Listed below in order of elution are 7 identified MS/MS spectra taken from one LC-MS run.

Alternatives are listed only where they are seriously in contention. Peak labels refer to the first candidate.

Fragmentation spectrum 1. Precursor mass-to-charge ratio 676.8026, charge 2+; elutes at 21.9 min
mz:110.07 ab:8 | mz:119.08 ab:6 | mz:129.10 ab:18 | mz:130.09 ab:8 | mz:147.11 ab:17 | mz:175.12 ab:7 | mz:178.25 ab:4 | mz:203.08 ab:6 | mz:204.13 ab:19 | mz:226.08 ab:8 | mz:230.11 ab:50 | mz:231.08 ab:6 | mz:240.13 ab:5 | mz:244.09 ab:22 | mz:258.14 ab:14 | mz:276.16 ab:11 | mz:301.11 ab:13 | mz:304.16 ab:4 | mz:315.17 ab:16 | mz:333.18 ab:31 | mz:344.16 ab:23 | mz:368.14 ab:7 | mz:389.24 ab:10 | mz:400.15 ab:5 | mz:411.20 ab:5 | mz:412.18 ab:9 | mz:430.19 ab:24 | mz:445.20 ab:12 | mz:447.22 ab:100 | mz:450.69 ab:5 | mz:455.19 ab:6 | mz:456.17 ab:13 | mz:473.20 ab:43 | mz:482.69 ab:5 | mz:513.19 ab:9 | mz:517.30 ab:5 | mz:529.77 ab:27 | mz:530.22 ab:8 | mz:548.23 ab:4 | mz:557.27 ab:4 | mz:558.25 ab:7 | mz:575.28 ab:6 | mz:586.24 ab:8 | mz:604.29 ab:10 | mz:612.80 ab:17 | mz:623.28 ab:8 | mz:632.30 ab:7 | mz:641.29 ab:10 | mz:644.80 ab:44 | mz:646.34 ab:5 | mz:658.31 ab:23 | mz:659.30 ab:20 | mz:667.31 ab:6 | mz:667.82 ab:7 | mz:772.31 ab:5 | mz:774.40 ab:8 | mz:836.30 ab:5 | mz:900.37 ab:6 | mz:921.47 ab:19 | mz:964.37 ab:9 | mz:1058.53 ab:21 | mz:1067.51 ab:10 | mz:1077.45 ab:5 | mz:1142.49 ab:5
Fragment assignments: {"147.11": "y1+ +K", "276.16": "y2+ +E", "389.24": "y3+ +L", "517.30": "y4+ +Q", "646.34": "y5+ +E", "774.40": "y6+ +Q", "921.47": "y7+ +F", "1058.53": "y8+ +H", "529.77": "y8++", "836.30": "b6+", "964.37": "b7+ +Q", "482.69": "b7++", "1077.45": "b8+ +L", "129.10": "y1-H2O+", "130.09": "y1-NH3+", "258.14": "y2-H2O+", "231.08": "b2-CH4SO+", "368.14": "b3-CH4SO+", "772.31": "b6-CH4SO+", "900.37": "b7-CH4SO+", "530.22": "b8-H2O++", "1142.49": "b9-CH4SO+", "644.80": "precursor-CH4SO++", "110.07": "imm H"}
Leading candidate: M(ox)M(ox)HFQEQLEK - confident, 99%
Mods: oxidation on M1 and oxidation on M2 | Share of listed intensity explained: 32% | Backbone bonds with an ion: 8 of 9 | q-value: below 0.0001

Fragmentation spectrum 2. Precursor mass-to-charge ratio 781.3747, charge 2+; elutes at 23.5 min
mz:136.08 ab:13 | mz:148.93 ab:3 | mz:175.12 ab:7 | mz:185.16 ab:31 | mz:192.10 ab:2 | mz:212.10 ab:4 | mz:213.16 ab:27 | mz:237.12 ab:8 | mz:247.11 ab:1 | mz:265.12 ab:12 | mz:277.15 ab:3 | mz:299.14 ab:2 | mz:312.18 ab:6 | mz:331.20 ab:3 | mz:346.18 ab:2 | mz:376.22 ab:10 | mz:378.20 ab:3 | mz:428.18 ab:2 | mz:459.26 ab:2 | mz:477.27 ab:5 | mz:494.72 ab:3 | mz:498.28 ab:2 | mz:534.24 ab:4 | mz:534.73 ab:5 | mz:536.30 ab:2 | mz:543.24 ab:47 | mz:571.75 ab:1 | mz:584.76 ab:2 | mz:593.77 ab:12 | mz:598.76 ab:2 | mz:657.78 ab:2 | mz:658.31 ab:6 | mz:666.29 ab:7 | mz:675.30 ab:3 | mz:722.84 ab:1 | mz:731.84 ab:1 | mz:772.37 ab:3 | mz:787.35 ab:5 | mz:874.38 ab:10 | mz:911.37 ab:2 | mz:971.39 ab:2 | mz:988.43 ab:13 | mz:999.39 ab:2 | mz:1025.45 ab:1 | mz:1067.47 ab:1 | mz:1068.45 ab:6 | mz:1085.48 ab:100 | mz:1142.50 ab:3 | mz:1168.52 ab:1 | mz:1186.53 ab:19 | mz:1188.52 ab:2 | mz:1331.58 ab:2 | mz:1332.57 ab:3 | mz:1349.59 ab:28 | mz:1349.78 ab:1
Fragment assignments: {"175.12": "y1+ +R", "312.18": "y2+ +H", "498.28": "y4+ +SV", "658.31": "y5+ +C(cam)", "787.35": "y6+ +E", "874.38": "y7+ +S", "988.43": "y8+ +N", "494.72": "y8++", "1085.48": "y9+ +P", "543.24": "y9++", "1186.53": "y10+ +T", "593.77": "y10++", "1349.59": "y11+ +Y", "675.30": "y11++", "731.84": "y12++ +I", "213.16": "b2+ +VI", "376.22": "b3+ +Y", "477.27": "b4+ +T", "971.39": "y8-NH3+", "1067.47": "y9-H2O+", "1068.45": "y9-NH3+", "534.24": "y9-H2O++", "534.73": "y9-NH3++", "1168.52": "y10-H2O+", "584.76": "y10-H2O++", "1331.58": "y11-H2O+", "1332.57": "y11-NH3+", "666.29": "y11-H2O++", "722.84": "y12-H2O++", "459.26": "b4-H2O+", "185.16": "a2+", "772.37": "precursor-H2O++", "212.10": "int PN", "237.12": "int YT-CO", "247.11": "int YT-H2O", "265.12": "int YT", "277.15": "int IY", "299.14": "int PNS", "378.20": "int IYT", "428.18": "int PNSE", "136.08": "imm Y"}
Leading candidate: VIYTPNSEC(cam)SVHR - confident, 99%
Mods: carbamidomethylation on C9 | Share of listed intensity explained: 94% | Backbone bonds with an ion: 11 of 12 | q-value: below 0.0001

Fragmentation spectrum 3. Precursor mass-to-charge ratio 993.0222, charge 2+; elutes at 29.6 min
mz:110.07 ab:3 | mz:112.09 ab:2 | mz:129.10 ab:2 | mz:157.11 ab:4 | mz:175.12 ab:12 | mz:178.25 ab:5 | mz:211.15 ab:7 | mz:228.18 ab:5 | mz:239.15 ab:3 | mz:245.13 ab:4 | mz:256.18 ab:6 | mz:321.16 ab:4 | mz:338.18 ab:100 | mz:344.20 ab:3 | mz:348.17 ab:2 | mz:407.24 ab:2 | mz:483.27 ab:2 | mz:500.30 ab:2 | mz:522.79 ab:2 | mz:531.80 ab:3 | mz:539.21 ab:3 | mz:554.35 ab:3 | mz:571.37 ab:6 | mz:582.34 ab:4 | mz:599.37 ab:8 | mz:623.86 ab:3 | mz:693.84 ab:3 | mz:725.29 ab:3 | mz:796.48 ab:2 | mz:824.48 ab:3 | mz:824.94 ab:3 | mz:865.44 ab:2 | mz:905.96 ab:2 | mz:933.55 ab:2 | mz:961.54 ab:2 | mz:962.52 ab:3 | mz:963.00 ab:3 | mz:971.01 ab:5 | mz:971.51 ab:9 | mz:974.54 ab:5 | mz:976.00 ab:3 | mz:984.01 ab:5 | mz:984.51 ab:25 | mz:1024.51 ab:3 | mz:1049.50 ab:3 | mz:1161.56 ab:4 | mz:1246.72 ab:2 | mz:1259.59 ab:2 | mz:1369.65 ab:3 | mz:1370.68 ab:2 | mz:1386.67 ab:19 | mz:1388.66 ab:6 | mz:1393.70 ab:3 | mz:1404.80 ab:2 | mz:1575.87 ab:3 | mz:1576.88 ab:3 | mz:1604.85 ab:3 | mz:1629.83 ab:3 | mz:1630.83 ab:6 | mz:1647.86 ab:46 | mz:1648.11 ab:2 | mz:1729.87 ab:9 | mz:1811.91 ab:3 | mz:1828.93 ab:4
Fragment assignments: {"175.12": "y1+ +R", "338.18": "y2+ +Y", "1024.51": "y9+", "1161.56": "y10+ +H", "1386.67": "y12+ +PQ", "693.84": "y12++", "1729.87": "y15+ +PFV", "865.44": "y15++", "1828.93": "y16+ +V", "256.18": "b2+ +RV", "500.30": "b4+ +PF", "599.37": "b5+ +V", "824.48": "b7+ +PQ", "961.54": "b8+ +H", "531.80": "b9++ +T", "623.86": "b11++ +LA", "1647.86": "b15+", "905.96": "b16++ +Y", "157.11": "y1-H2O+", "321.16": "y2-NH3+", "1369.65": "y12-NH3+", "1811.91": "y16-NH3+", "239.15": "b2-NH3+", "483.27": "b4-NH3+", "582.34": "b5-NH3+", "522.79": "b9-H2O++", "1629.83": "b15-H2O+", "1630.83": "b15-NH3+", "228.18": "a2+", "571.37": "a5+", "796.48": "a7+", "933.55": "a8+", "984.01": "precursor-H2O++", "984.51": "precursor-NH3++", "245.13": "int PF", "344.20": "int VPF", "110.07": "imm H", "112.09": "imm R-NH3"}
Leading candidate: RVPFVPQHTLAANTDYR - confident, 99%
Mods: none | Share of listed intensity explained: 78% | Backbone bonds with an ion: 10 of 16 | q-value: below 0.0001

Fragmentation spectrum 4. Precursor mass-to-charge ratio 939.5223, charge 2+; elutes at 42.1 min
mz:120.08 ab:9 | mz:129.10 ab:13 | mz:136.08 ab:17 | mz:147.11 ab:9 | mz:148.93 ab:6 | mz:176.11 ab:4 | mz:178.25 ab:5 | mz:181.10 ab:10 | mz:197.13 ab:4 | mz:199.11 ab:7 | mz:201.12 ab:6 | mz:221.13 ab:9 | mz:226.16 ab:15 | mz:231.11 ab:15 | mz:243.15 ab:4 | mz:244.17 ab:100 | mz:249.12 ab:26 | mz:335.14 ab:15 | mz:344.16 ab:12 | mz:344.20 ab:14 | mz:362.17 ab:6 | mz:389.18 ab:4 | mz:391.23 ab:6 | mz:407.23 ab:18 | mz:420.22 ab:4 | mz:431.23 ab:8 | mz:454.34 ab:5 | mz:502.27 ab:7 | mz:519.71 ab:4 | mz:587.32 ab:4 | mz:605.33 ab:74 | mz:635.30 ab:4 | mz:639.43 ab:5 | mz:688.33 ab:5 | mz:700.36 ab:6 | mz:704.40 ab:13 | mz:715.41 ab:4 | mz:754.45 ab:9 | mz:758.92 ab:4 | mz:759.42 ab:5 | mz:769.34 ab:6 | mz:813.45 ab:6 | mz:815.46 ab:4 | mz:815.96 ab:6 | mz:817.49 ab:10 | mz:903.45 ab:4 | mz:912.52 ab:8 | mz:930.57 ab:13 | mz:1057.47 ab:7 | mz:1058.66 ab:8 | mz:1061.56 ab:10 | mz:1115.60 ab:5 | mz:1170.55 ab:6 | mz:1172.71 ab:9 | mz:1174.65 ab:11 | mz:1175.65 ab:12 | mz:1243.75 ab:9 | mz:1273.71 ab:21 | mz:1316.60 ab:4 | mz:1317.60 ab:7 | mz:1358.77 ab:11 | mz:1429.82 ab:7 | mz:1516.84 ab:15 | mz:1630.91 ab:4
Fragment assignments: {"147.11": "y1+ +K", "244.17": "y2+ +P", "407.23": "y3+ +Y", "605.33": "y5+ +PT", "704.40": "y6+ +V", "817.49": "y7+ +L", "930.57": "y8+ +L", "1058.66": "y9+ +K", "1172.71": "y10+ +N", "1243.75": "y11+ +A", "1358.77": "y12+ +D", "1429.82": "y13+ +A", "715.41": "y13++", "1516.84": "y14+ +S", "758.92": "y14++", "815.46": "y15++ +I", "249.12": "b2+ +FT", "635.30": "b6+", "1061.56": "b10+", "1174.65": "b11+ +L", "1273.71": "b12+ +V", "129.10": "y1-H2O+", "226.16": "y2-H2O+", "587.32": "y5-H2O+", "231.11": "b2-H2O+", "344.20": "b3-H2O+", "431.23": "b4-H2O+", "502.27": "b5-H2O+", "688.33": "b7-H2O+", "221.13": "a2+", "181.10": "int PT-H2O", "197.13": "int VP", "199.11": "int PT", "201.12": "int IS", "243.15": "int NK", "344.16": "int PTY-H2O", "362.17": "int PTY", "454.34": "int KLLV", "120.08": "imm F", "136.08": "imm Y", "759.42": "y14++ M+1", "815.96": "y15++ M+1", "1175.65": "b11+ M+1"}
Leading candidate: FTISADANKLLVPTYPK - confident, 99%
Mods: none | Share of listed intensity explained: 82% | Backbone bonds with an ion: 14 of 16 | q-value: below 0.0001

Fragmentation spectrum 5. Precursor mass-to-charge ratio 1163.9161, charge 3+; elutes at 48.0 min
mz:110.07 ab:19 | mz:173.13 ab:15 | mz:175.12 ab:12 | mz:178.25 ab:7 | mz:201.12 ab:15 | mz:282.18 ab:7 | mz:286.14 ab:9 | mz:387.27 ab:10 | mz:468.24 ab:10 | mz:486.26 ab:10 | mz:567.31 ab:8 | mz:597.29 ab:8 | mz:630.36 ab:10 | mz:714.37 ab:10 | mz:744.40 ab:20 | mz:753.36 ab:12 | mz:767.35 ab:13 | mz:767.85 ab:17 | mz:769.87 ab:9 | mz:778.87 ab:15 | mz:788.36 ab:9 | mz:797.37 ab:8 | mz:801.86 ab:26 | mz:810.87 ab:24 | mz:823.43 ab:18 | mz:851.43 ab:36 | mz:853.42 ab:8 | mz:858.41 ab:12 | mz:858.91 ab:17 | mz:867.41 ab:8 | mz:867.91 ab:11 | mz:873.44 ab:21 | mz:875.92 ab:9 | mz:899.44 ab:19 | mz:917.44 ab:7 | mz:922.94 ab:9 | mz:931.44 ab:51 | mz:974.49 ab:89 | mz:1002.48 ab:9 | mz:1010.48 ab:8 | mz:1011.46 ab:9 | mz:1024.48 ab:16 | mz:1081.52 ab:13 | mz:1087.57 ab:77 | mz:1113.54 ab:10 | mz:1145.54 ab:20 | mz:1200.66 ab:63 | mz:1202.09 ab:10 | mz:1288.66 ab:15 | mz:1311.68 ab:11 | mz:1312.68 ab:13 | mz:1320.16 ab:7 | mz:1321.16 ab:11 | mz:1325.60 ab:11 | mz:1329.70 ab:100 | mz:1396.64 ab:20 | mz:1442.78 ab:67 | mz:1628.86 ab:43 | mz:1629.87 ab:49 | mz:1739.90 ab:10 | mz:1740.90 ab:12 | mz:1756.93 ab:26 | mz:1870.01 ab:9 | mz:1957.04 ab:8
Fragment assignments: {"175.12": "y1+ +R", "387.27": "y3+ +VL", "630.36": "y5+ +NE", "744.40": "y6+ +N", "873.44": "y7+ +E", "974.49": "y8+ +T", "1087.57": "y9+ +I", "1200.66": "y10+ +L", "1329.70": "y11+ +E", "1442.78": "y12+ +I", "1628.86": "y13+ +W", "1756.93": "y14+ +Q", "1870.01": "y15+ +I", "1957.04": "y16+ +S", "1320.16": "y22++", "201.12": "b2+ +VT", "486.26": "b5+ +VGE", "714.37": "b7+ +VE", "851.43": "b8+ +H", "1325.60": "b12+", "1396.64": "b13+ +A", "767.35": "b14++ +H", "810.87": "b15++ +S", "867.41": "b16++ +I", "931.44": "b17++ +Q", "1024.48": "b18++ +W", "1145.54": "b20++ +IE", "1202.09": "b21++ +L", "1311.68": "y11-H2O+", "1312.68": "y11-NH3+", "1739.90": "y14-NH3+", "282.18": "b3-H2O+", "468.24": "b5-H2O+", "567.31": "b6-H2O+", "801.86": "b15-H2O++", "858.41": "b16-H2O++", "173.13": "a2+", "823.43": "a8+", "286.14": "int VGE", "110.07": "imm H", "767.85": "b14++ M+1", "858.91": "b16-H2O++ M+1", "867.91": "b16++ M+1", "1629.87": "y13+ M+1", "1740.90": "y14-NH3+ M+1"}
Leading candidate: VTVGEVEHPM(ox)TEAHSIQWIELITENNEVLR - confident, 99%
Mods: oxidation on M10 | Share of listed intensity explained: 85% | Backbone bonds with an ion: 20 of 29 | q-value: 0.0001

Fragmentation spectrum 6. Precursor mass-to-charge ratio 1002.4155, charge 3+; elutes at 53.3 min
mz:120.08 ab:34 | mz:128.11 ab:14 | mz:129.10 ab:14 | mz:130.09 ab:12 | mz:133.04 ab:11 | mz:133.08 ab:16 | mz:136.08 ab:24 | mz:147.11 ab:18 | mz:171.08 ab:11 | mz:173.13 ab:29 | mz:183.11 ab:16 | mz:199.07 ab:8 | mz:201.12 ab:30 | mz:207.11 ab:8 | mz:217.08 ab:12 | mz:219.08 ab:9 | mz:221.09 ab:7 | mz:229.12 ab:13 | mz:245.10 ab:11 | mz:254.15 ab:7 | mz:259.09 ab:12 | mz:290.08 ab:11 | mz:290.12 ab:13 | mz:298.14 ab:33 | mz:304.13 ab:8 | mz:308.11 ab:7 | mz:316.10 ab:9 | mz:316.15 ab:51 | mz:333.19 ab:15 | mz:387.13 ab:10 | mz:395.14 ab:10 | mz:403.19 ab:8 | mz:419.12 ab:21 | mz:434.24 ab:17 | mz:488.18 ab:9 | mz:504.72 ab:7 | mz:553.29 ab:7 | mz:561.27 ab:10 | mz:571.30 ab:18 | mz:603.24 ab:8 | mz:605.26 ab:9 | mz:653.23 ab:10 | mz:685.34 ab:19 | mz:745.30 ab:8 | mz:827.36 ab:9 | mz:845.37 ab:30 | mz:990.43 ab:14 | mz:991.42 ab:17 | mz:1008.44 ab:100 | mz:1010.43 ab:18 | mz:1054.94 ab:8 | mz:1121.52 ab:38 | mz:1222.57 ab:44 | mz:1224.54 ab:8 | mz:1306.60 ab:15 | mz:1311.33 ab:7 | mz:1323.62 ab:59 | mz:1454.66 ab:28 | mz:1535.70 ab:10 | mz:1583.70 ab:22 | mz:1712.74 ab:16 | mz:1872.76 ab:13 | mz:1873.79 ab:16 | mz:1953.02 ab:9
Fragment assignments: {"147.11": "y1+ +K", "333.19": "y2+ +W", "434.24": "y3+ +T", "571.30": "y4+ +H", "685.34": "y5+ +N", "845.37": "y6+ +C(cam)", "1008.44": "y7+ +Y", "504.72": "y7++", "1121.52": "y8+ +I", "561.27": "y8++", "1222.57": "y9+ +T", "1323.62": "y10+ +T", "1454.66": "y11+ +M", "1583.70": "y12+ +E", "1712.74": "y13+ +E", "1872.76": "y14+ +C(cam)", "1010.43": "y15++ +F", "201.12": "b2+ +VT", "316.15": "b3+ +D", "129.10": "y1-H2O+", "130.09": "y1-NH3+", "553.29": "y4-H2O+", "827.36": "y6-H2O+", "990.43": "y7-H2O+", "1306.60": "y10-NH3+", "183.11": "b2-H2O+", "298.14": "b3-H2O+", "603.24": "b6-H2O+", "173.13": "a2+", "199.07": "int TD-H2O", "217.08": "int TD", "219.08": "int MS", "259.09": "int EE", "290.08": "int C(cam)E", "308.11": "int FC(cam)", "395.14": "int SFC(cam)", "419.12": "int C(cam)EE", "120.08": "imm F", "133.04": "imm C(cam)", "136.08": "imm Y"}
Leading candidate: VTDMSSMFSFC(cam)EEMTTIYC(cam)NHTWK - confident, 99%
Mods: carbamidomethylation on C11 and carbamidomethylation on C19 | Share of listed intensity explained: 78% | Backbone bonds with an ion: 17 of 23 | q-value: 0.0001

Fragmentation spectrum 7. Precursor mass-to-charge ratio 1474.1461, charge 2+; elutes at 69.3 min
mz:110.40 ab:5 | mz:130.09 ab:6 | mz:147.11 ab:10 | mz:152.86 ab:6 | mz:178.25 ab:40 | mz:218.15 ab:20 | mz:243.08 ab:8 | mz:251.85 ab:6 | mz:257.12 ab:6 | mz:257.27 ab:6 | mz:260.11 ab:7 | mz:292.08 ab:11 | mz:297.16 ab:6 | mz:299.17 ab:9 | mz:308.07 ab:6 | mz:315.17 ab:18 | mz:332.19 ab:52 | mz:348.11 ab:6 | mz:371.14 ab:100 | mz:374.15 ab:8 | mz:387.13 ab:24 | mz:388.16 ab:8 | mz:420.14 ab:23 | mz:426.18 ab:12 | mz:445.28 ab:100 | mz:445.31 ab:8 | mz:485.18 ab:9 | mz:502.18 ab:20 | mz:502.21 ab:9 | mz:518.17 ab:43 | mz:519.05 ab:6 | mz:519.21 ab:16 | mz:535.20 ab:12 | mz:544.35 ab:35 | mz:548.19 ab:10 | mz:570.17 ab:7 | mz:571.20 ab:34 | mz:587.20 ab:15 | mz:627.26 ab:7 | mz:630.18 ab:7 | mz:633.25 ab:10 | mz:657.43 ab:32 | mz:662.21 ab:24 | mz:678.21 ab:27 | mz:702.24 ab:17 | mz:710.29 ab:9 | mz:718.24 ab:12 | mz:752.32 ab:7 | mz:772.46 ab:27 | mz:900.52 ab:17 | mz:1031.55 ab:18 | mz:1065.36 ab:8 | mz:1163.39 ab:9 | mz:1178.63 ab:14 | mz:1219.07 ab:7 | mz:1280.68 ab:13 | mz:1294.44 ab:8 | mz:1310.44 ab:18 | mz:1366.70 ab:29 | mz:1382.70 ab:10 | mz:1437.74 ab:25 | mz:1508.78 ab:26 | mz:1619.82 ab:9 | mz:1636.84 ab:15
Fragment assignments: {"147.11": "y1+ +K", "218.15": "y2+ +A", "332.19": "y3+ +N", "445.28": "y4+ +L", "544.35": "y5+ +V", "657.43": "y6+ +L", "772.46": "y7+ +D", "900.52": "y8+ +Q", "1031.55": "y9+ +M", "1178.63": "y10+ +F", "1366.70": "y12+ +ST", "1437.74": "y13+ +A", "1508.78": "y14+ +A", "1636.84": "y15+ +Q", "260.11": "b2+ +QM", "388.16": "b3+ +Q", "519.21": "b4+ +M", "130.09": "y1-NH3+", "315.17": "y3-NH3+", "1619.82": "y15-NH3+", "243.08": "b2-NH3+", "371.14": "b3-NH3+", "502.18": "b4-NH3+", "662.21": "b5-NH3+", "257.12": "int QQ", "292.08": "int MC(cam)", "299.17": "int LNA", "374.15": "int QNM", "420.14": "int QMC(cam)", "548.19": "int C(cam)MQQ"}
Leading candidate: QMQMC(cam)MQQNMQAASTFMQDLVLNAK - fairly confident, 90%
Mods: carbamidomethylation on C5 | Share of listed intensity explained: 62% | Backbone bonds with an ion: 17 of 24 | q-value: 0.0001

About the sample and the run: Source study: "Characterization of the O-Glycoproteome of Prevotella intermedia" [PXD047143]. Source species: Prevotella intermedia ATCC 25611 = DSM 20706. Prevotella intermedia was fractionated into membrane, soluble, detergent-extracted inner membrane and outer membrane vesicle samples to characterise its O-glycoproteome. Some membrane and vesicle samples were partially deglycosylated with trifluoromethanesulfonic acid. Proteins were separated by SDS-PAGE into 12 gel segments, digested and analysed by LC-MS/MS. Protease for the digest: trypsin. The measurements were made on Orbitrap Fusion Lumos.